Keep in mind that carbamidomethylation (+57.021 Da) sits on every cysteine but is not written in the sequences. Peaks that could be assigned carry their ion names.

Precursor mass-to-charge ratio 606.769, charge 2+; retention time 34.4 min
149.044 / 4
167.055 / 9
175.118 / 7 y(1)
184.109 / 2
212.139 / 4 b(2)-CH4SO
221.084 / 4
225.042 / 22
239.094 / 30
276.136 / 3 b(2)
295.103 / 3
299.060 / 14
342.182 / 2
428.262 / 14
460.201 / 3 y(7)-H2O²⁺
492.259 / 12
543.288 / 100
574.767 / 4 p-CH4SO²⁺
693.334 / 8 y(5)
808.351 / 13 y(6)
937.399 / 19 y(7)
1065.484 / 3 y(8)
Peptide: M[+15.9949]KEDENFQR
Reliability: firm, 99%
Modified residues: oxidation on M1 | Calculated mass: 1211.5241 Da | Backbone bonds with an ion: 5 of 8 | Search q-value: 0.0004 | Organism: Bdellovibrio bacteriovorus | Observed mass: 1211.523 Da | Residues whose order the peaks leave open: E5-Q8

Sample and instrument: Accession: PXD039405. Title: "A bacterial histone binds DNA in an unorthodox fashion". Sample conditions: organism: Bdellovibrio bacteriovorus; material: cells; extract: whole cell extract; method: Q Exactive, HCD, 120 min gradient. Digestion protease: trypsin. Precursor fragmentation: HCD.